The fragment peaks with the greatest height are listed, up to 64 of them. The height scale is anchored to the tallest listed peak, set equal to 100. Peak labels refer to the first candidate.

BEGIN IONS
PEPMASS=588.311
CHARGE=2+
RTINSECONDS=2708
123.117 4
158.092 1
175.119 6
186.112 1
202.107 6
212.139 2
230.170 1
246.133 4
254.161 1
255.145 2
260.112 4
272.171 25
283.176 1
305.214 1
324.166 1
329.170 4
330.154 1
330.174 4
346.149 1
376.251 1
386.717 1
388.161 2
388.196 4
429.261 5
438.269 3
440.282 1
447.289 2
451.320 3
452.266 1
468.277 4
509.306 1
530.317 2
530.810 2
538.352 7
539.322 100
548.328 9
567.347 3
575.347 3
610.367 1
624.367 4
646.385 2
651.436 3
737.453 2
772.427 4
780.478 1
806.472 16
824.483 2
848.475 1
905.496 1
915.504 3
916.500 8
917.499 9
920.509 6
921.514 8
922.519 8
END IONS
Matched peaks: 175.119 [y1], 272.171 [y2], 468.277 [b1], 567.347 [b2], 624.367 [b3], 737.453 [b4], 158.092 [y1-NH3], 254.161 [y2-H2O], 255.145 [y2-NH3], 610.367 [y6-H3PO4], 806.472 [b5-H3PO4], 440.282 [a1], 539.322 [parent-H3PO4(2+)], 305.214 [tag ion]
Suggested sequence: (tmtpro)-YVGLS(ph)PR (99%)
Mods: a TMTpro tag on the N-terminus and phosphorylation on S5
Elemental formula: C44[13C]7H84N11[15N]2O16P
Calculated monoisotopic mass: 1174.6072 Da
Bonds covered: 6 of 6
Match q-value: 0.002
Measured neutral mass: 1174.607 Da
Order not shown by the fragments: none

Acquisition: The sample was prepared from Homo sapiens. Sample details: run type: fraction series; extract: Fe-NTA phosphopeptide enrichment; fraction: 20. Enzyme: trypsin. Setup: Orbitrap Ascend, HCD.